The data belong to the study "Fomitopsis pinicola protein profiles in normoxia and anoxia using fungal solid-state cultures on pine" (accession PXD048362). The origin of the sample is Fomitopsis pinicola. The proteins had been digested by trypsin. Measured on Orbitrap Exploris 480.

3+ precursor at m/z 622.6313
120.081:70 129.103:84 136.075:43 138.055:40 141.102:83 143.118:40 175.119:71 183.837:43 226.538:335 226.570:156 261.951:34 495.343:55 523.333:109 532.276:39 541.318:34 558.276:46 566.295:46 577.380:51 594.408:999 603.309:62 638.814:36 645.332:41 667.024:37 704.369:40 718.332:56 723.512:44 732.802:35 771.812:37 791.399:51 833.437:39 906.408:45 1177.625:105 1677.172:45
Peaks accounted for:
y1 175.119
y4 532.276
y5 603.309
y6 704.369
y7 791.399
y8 906.408
b6 718.332
Top candidate: AM(+15.99)EKLEIEDSTADELR - 90%
Error: -0.2 ppm; Share of listed intensity explained: 12%; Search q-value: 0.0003; Observed mass: 1864.872 Da